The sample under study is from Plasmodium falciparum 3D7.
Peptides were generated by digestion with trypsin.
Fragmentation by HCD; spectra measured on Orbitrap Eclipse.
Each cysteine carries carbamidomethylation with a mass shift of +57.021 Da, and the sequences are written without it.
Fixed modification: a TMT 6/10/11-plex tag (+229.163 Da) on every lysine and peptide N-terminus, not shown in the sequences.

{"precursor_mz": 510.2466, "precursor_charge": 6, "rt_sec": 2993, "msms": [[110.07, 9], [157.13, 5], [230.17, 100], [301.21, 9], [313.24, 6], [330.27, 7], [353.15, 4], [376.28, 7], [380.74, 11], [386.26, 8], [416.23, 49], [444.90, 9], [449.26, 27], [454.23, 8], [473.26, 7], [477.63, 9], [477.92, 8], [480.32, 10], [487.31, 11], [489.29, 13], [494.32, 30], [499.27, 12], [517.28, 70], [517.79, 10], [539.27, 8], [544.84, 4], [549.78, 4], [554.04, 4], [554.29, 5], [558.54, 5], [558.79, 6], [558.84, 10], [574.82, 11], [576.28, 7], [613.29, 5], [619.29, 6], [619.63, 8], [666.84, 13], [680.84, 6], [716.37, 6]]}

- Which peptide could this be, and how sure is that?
  ADTLKEES(+79.97)DVS(+79.97)DNHHNNRK
Est. probability: 98%

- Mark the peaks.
    110.07 H immonium
  230.17 whole tag
  301.21 b1
  376.28 y1
  380.74 y4 2+
  416.23 b2
  449.26 y5 2+
  487.31 int. KE
  489.29 a3
  494.32 b5 2+
  499.27 b3-H2O
  517.28 b3
  517.79 y6 2+
  558.84 b6 2+
  574.82 y7 2+
  666.84 y9-H3PO4 2+
  716.37 y10-H3PO4 2+

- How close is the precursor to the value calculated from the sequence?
  Using the theoretical m/z of 510.2468, one obtains an error of -0.3 ppm.

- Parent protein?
  Splicing factor 1 (PF3D7_1321700, Q8IE99), residues 165 to 183.

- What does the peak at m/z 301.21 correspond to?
  You are looking at b1 at m/z 301.21, which corresponds to the first residue (A), charge 1+.